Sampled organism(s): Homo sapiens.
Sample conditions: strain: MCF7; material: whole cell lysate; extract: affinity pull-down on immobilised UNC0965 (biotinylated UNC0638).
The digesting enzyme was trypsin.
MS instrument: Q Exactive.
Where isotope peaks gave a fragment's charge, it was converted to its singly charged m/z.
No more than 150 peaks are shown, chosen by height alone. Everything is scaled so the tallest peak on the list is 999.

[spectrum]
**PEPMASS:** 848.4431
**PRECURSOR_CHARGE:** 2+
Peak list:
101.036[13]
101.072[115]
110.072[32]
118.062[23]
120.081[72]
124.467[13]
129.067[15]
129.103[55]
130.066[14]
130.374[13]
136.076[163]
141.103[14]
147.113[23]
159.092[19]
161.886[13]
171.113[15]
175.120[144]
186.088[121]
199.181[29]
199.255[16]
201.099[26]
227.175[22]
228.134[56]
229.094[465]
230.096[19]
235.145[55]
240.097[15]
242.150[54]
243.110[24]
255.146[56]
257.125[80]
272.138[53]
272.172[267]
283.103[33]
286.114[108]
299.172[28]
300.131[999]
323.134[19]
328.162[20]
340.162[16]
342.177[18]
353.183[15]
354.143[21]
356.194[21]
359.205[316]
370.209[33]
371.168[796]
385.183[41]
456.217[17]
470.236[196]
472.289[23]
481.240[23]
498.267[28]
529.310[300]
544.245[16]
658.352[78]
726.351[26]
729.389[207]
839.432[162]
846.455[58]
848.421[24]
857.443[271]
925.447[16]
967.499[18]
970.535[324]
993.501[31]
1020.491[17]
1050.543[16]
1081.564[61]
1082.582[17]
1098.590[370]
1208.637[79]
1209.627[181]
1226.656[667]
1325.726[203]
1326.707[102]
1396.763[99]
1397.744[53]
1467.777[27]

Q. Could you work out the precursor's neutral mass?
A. With 1.00728 as the proton mass, (m/z − 1.00728) × 2 = 1694.872 Da.

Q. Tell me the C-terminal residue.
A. Arginine (R)

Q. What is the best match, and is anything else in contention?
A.
1) (+43.01)-GQAAVQQLQAEGLSPR | strong

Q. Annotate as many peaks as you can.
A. b1 101.036; Q immonium 101.072; internal AV 171.113; y1 175.120; a2 201.099; internal VQ 228.134; b2 229.094; b2 13C 230.096; internal QL 242.150; y2-NH3 255.146; internal QQ 257.125; a3 272.138; y2 272.172; b3-NH3 283.103; internal AVQ 299.172; b3 300.131; y3-NH3 342.177; b4-NH3 354.143; internal VQQ 356.194; y3 359.205; internal QQL 370.209; b4 371.168; b5 470.236; y4 472.289; internal QQLQ 498.267; y5 529.310; y6 658.352; b7 726.351; y7 729.389; b8 839.432; y8 857.443; b9 967.499; y9 970.535; y10-NH3 1081.564; y10 1098.590; y11-H2O 1208.637; y11-NH3 1209.627; y11 1226.656; y12 1325.726; y13 1396.763

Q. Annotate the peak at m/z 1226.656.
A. Identity of m/z 1226.656: y11 - the last 11 residues (QQLQAEGLSPR), charge 1+.

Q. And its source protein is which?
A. Carbonyl reductase [NADPH] 1 (CBR1, P16152), residues 43 to 58; the same sequence is also encoded elsewhere (other genes: 1).

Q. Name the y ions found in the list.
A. y1, y2, y3, y4, y5, y6, y7, y8, y9, y10, y11, y12 and y13.

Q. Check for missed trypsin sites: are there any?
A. None present.